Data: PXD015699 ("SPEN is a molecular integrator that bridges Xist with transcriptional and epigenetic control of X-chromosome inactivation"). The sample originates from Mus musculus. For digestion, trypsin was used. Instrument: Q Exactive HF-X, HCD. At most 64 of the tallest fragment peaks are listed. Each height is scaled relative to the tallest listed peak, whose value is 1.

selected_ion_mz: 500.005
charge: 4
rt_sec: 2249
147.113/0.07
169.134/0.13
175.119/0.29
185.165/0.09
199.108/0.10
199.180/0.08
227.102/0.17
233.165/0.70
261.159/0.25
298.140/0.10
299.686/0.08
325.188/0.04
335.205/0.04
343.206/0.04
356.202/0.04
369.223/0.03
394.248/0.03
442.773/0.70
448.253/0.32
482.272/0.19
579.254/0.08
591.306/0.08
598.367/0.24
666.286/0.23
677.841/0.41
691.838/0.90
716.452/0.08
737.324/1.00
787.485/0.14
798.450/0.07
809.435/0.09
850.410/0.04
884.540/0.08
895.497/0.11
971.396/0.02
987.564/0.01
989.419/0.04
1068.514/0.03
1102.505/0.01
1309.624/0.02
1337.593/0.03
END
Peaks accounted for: y1 = 175.12; y5(2+) = 299.69; y6(2+) = 335.21; y8(2+) = 448.25; y5 = 598.37; y7 = 798.45; y8 = 895.50; b8 = 989.42; b9 = 1102.51
Top candidate: FKQEPEDDLPEAPPKTR (0.90)
Elemental formula: C88H137N23O30
Theoretical neutral mass: 1995.9902 Da
Explained intensity: 17%
Organism: Mus musculus
Precursor neutral mass: 1995.991 Da
Another precursor seems to contribute: FIASTGMDR/2 at m/z 499.24, with b2 = 261.16; y5 = 579.25; y6 = 666.29; y7 = 737.32; y8 = 850.41